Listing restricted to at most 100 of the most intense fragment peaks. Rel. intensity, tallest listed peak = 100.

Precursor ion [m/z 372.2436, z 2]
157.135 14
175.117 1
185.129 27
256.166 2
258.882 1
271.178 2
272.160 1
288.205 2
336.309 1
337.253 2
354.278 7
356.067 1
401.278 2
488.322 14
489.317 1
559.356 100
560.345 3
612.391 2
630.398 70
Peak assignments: y5 559.356 | y6 630.398 | b2 185.129 | a2 157.135 | y4 488.322 | b3 256.166 | y6-H2O 612.391 | y2-NH3 271.178 | y2 288.205 | y3 401.278 | y1 175.117 | internal ASL 272.160 | y4 M+1 489.317
Call: IAASLIR
Probability: 95%
Alternative assignments: none
Theoretical neutral mass: 742.4701 Da | Explained intensity: 94% | Backbone bonds with an ion: 6 of 6 | Neutral mass: 742.473 Da | Order not shown by the fragments: none

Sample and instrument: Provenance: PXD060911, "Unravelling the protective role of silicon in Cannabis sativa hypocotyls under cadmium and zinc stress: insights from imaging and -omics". organism=Cannabis sativa. The sample: material: hypocotyl; treatment: control. Protease: trypsin. Spectra were recorded on TripleTOF 6600 using CID fragmentation.